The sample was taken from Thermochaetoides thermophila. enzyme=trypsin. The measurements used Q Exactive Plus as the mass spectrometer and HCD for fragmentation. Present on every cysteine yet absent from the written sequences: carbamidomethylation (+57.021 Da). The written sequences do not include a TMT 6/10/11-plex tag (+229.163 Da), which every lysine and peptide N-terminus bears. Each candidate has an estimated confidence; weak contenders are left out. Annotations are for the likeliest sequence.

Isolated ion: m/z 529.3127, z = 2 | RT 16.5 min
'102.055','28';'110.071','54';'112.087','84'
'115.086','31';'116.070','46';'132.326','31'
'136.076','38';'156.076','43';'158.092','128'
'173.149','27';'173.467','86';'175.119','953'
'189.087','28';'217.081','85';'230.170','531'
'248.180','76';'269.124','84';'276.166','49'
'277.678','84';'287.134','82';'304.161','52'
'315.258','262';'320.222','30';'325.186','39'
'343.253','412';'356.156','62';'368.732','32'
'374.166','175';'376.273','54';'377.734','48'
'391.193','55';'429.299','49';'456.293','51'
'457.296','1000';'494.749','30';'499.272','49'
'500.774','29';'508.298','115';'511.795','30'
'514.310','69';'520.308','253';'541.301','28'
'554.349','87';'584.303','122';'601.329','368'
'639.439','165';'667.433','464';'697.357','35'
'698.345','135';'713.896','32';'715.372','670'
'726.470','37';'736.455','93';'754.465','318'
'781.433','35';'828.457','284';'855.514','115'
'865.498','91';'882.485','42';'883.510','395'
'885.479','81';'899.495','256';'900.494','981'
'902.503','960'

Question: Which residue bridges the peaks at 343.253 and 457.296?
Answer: The observed gap, 114.043, agrees with the residue mass of asparagine (N), 114.043.

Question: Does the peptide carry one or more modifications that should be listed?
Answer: No, nothing to report.

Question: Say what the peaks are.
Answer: b2 at 457.296, y1 at 175.119, y6 at 715.372, tag ion at 230.170, b4 at 667.433, b1 at 343.253, b6 at 883.510, y5 at 601.329, b5 at 754.465, a1 at 315.258, parent-H2O++ at 520.308, y3-NH3 at 374.166, a4 at 639.439, y6-NH3 at 698.345, y1-NH3 at 158.092, y5-NH3 at 584.303, a6 at 855.514, b5-H2O at 736.455, b6-H2O at 865.498, b3 at 554.349, internal-SE at 217.081, imm(R-NH3) at 112.087, y2-NH3 at 287.134, y3 at 391.193, y2 at 304.161, a2 at 429.299, internal-NPL at 325.186, a5 at 726.470, y6-H2O at 697.357, imm(E) at 102.055, internal-SE-CO at 189.087

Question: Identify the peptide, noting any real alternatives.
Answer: {"INPLSER": "99%"}